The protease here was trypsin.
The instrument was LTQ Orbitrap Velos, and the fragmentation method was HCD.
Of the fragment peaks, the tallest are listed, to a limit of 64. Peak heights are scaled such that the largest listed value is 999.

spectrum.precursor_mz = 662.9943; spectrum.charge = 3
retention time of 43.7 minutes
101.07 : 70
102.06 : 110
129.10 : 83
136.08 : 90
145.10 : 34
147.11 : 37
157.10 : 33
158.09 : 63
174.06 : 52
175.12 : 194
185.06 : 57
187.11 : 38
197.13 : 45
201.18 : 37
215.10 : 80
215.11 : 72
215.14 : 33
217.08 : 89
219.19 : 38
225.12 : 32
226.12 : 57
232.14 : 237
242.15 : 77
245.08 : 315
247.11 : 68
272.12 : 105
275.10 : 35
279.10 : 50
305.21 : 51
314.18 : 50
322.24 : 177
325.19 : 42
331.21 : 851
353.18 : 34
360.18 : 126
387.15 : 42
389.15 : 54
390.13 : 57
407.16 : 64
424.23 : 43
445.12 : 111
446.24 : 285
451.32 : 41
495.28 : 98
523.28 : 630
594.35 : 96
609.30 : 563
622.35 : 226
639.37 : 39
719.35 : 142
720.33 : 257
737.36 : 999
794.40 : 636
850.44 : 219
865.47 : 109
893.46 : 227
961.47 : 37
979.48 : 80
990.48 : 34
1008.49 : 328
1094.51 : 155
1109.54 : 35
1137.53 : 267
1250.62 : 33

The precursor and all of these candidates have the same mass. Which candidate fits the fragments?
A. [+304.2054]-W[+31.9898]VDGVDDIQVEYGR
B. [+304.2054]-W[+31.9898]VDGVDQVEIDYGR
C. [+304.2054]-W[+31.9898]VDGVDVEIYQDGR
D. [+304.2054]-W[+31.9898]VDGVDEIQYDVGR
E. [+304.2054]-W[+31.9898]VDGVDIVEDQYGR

The answer is D, [+304.2054]-W[+31.9898]VDGVDEIQYDVGR. Count of matched b and y ions: 11 for A, 11 for B, 11 for C, 15 for D and 11 for E.

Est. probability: 0.90
Fragment annotation: 331.21 (y3); 794.40 (b4); 523.28 (b1); 609.30 (y5); 1008.49 (b6); 245.08 (int(DE)); 446.24 (y4); 1137.53 (b7); 720.33 (y6-NH3); 232.14 (y2); 893.46 (b5); 622.35 (b2); 850.44 (y7); 175.12 (y1); 1094.51 (y9); 360.18 (y6-H2O^2+); 102.06 (imm E); 865.47 (a5); 272.12 (int(VDG)); 495.28 (a1); 594.35 (a2); 136.08 (imm Y); 217.08 (int(DE-CO)); 129.10 (int(GV-CO)); 979.48 (y8); 215.10 (int(VD)); 242.15 (int(IQ)); 215.11 (y2-NH3); 101.07 (imm Q); 407.16 (int(QYD)); 158.09 (y1-NH3); 305.21 (cleaved tag); 314.18 (y3-NH3); 279.10 (int(YD)); 387.15 (int(DGVD)); 187.11 (int(VD-CO)); 961.47 (y8-H2O); 1109.54 (a7); 990.48 (b6-H2O); 1250.62 (b8); 157.10 (int(GV))